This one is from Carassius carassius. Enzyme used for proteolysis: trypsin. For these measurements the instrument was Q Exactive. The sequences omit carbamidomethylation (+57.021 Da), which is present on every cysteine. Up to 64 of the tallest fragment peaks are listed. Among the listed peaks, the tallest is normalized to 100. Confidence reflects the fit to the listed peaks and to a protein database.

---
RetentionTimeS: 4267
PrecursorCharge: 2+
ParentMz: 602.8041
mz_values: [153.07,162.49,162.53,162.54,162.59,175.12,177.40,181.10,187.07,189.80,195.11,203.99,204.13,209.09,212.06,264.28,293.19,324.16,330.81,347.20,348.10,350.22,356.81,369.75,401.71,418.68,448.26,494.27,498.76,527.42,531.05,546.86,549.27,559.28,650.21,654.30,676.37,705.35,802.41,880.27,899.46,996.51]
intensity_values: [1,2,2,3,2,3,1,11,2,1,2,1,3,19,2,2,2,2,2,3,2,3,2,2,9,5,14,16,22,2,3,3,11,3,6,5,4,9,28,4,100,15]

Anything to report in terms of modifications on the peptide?
Yes, it is modified: cyclisation to pyroglutamate on the N-terminus.

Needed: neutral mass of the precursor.
Evaluating 2 × (m/z − 1.00728) gives 1203.594 Da.

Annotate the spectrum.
[(899.46, "y8"), (802.41, "y7"), (498.76, "y9^2"), (209.09, "b2"), (996.51, "y9"), (448.26, "y4"), (549.27, "internal PPPEQ"), (181.10, "a2"), (705.35, "y6"), (401.71, "y7^2"), (559.28, "y5-NH3"), (204.13, "y2"), (195.11, "internal PP")]

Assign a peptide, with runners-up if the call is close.
* (pyro)-QPPPPEQPFGK (prob. 0.99)